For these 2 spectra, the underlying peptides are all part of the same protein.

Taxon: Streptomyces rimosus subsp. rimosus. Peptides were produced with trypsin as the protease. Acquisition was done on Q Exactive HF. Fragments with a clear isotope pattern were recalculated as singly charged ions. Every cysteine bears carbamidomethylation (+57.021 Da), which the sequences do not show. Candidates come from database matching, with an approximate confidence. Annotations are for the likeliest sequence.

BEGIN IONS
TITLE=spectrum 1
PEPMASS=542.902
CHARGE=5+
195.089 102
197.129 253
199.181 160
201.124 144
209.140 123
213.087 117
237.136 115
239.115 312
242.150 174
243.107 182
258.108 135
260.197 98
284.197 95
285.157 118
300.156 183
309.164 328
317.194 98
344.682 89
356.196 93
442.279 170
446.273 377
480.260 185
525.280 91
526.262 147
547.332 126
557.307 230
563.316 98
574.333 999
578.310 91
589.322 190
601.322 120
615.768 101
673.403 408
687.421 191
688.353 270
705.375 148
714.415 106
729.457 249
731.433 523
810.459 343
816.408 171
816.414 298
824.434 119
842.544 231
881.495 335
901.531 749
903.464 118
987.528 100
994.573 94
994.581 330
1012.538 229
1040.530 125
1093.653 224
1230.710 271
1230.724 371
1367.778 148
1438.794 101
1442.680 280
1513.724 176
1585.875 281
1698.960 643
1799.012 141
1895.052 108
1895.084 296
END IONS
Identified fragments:
- y(5), 574.333
- y(15), 1698.960
- y(6), 673.403
- y(4), 446.273
- y(7), 810.459
- y(8), 881.495
- y(9), 994.581
- b(5)++, 309.164
- b(2), 239.115
- y(17), 1895.084
- y(14), 1585.875
- y(11), 1230.710
- b(6), 688.353
- internal PV, 197.129
- y(5)-NH3, 557.307
- b(9), 1012.538
- y(10), 1093.653
- b(4), 480.260
- b(5)-H2O++, 300.156
- internal LQ, 242.150
- b(7), 816.408
- y(12), 1367.778
- internal LS, 201.124
- y(10)++, 547.332
- internal HV-CO, 209.140
- internal HV, 237.136
- y(13), 1438.794
- b(10)++, 563.316
- internal VLA, 284.197
- b(6)++, 344.682
Likeliest peptide: THLQHAQPVLFAHHVLAHVQALSR
Estimated confidence: 0.99
Other contenders: n/a

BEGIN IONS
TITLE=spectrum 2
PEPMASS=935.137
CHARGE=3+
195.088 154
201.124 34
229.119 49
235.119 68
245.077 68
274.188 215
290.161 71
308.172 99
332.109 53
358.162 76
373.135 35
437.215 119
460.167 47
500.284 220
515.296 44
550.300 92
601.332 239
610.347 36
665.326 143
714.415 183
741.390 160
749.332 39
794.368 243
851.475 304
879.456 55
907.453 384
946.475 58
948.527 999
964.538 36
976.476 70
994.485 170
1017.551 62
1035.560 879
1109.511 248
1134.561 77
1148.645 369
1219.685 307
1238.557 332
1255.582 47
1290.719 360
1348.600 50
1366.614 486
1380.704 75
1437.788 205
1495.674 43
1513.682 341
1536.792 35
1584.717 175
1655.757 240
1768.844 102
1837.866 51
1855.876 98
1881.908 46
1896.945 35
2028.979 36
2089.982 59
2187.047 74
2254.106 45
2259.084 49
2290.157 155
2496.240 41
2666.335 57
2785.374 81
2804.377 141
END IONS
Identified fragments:
- y(8), 948.527
- y(9), 1035.560
- b(12), 1366.614
- b(8), 907.453
- y(10), 1148.645
- y(12), 1290.719
- b(13), 1513.682
- b(11), 1238.557
- y(11), 1219.685
- y(7), 851.475
- b(10), 1109.511
- b(7), 794.368
- b(15), 1655.757
- y(5), 601.332
- y(4), 500.284
- y(2), 274.188
- y(13), 1437.788
- y(6), 714.415
- b(14), 1584.717
- b(9), 994.485
- b(2), 195.088
- b(6), 665.326
- b(4), 437.215
- b(16), 1768.844
- b(3), 308.172
- b(17), 1855.876
- b(5), 550.300
- internal ELD, 358.162
- b(3)-H2O, 290.161
- b(9)-H2O, 976.476
- internal PH, 235.119
- internal DE, 245.077
- y(9)-H2O, 1017.551
- b(19), 2089.982
- y(24), 2666.335
- a(8), 879.456
- internal SDE, 332.109
- b(17)-H2O, 1837.866
- b(12)-H2O, 1348.600
- internal LD, 229.119
- internal SDEQ, 460.167
- y(20), 2254.106
- b(13)-H2O, 1495.674
- y(22), 2496.240
- y(11)++, 610.347
- y(17), 1896.945
- internal DEQ, 373.135
- internal LS, 201.124
Likeliest peptide: HGIELDELSDEQFAAISPHLTPEVR
Estimated confidence: 0.99
Other contenders: n/a

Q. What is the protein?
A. Argininosuccinate lyase (argH, A0ABY3ZA43).

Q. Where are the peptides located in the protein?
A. THLQHAQPVLFAHHVLAHVQALSR (162-185), HGIELDELSDEQFAAISPHLTPEVR (406-430).

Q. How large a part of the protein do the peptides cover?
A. covered=49; length=475 residues; coverage=10%